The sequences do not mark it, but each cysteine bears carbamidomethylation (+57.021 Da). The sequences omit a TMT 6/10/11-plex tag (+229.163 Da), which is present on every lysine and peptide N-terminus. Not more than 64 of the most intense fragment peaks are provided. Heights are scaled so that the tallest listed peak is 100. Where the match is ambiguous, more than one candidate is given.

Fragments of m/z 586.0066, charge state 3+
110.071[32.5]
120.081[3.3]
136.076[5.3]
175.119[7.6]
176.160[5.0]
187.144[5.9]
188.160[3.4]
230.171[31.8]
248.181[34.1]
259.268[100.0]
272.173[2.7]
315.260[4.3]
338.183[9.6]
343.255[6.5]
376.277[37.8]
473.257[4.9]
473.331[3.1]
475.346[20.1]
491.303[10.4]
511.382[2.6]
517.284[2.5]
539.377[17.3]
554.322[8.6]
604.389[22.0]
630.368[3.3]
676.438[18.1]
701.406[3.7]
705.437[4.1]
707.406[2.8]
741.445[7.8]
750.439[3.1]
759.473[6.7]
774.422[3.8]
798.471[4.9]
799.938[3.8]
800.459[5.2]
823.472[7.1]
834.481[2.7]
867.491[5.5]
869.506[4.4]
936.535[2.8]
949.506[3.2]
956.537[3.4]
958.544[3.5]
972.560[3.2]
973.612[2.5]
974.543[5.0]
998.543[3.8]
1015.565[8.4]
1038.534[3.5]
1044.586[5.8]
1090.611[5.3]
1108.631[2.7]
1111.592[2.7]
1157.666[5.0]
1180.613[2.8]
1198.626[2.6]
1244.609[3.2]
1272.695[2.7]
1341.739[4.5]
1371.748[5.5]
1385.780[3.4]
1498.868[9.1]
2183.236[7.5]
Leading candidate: IPVHM[+15.9949]VETIN[+0.9840]K [confident, 99%]
Modifications: oxidation on M5 and deamidation on N10; Intensity explained: 36%; Bond coverage: 9 of 10; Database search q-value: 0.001; Source protein: RNA polymerase sigma factor SigA (sigA, P06224); Species: Bacillus subtilis; Stretches of unproven order: P2-V3
Peak assignments: 376.28 -> y1; 491.30 -> y2; 604.39 -> y3; 705.44 -> y4; 834.48 -> y5; 343.26 -> b1; 539.38 -> b3; 676.44 -> b4; 823.47 -> b5; 759.47 -> b5-CH4SO; 315.26 -> a1; 511.38 -> a3; 110.07 -> imm. H; 230.17 -> intact tag

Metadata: The analysed material came from Bacillus subtilis PY79. Proteins were proteolysed with trypsin. Data were collected on Orbitrap Fusion.